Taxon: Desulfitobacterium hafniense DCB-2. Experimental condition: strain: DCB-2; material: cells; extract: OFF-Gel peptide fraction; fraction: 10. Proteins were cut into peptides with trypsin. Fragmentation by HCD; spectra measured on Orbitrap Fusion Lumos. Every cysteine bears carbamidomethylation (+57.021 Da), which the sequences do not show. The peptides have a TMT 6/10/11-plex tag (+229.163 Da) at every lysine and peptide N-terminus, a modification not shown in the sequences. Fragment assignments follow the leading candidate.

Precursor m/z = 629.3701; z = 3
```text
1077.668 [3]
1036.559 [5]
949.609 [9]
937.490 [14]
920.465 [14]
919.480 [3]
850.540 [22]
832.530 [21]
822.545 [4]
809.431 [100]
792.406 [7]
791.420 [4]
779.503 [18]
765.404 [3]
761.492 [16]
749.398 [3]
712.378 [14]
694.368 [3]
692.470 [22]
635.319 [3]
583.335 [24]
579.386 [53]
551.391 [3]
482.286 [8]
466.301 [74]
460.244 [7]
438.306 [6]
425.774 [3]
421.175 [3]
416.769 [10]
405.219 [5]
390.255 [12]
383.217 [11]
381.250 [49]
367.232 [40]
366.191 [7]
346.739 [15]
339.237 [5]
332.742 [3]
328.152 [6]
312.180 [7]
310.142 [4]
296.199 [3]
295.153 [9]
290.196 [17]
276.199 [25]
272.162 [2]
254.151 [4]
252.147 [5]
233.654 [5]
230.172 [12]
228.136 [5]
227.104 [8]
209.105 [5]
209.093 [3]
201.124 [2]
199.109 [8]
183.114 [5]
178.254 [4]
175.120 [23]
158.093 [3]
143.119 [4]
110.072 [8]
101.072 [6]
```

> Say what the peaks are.
101.072 [imm Q], 110.072 [imm H], 158.093 [y1-NH3], 175.120 [y1], 183.114 [internal-LS-H2O], 199.109 [internal-PE-CO], 201.124 [internal-LS], 209.093 [internal-PE-H2O], 209.105 [internal-AH], 227.104 [internal-PE], 228.136 [internal-VQ], 230.172 [tag ion], 233.654 [b2(2+)], 254.151 [internal-LSA-H2O], 272.162 [internal-LSA], 290.196 [b3(2+)], 295.153 [y2-NH3], 310.142 [internal-PET-H2O], 312.180 [y2], 328.152 [internal-PET], 339.237 [a1], 346.739 [b4(2+)], 366.191 [y3-NH3], 367.232 [b1], 381.250 [b5-H2O(2+)], 383.217 [y3], 390.255 [b5(2+)], 405.219 [y7(2+)], 416.769 [b6-H2O(2+)], 425.774 [b6(2+)], 438.306 [a2], 460.244 [y8-H2O(2+)], 466.301 [b2], 482.286 [y4], 551.391 [a3], 579.386 [b3], 583.335 [y5], 635.319 [internal-PETVAH], 692.470 [b4], 694.368 [y6-H2O], 712.378 [y6], 761.492 [b5-H2O], 779.503 [b5], 791.420 [y7-H2O], 792.406 [y7-NH3], 809.431 [y7], 822.545 [a6], 832.530 [b6-H2O], 850.540 [b6], 919.480 [y8-H2O], 920.465 [y8-NH3], 937.490 [y8], 949.609 [b7], 1036.559 [y9], 1077.668 [b8]

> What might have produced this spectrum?
HVILSAVQPETVAHR (confidence 99%)

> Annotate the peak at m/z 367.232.
It is b1 at m/z 367.232: the first residue (H), charge 1+.

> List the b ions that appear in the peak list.
b1, b2, b3, b4, b5, b6, b7 and b8.

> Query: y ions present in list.
y1, y2, y3, y4, y5, y6, y7, y8 and y9.

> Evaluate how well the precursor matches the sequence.
The m/z calculates to 629.3652, so the error is +7.8 ppm.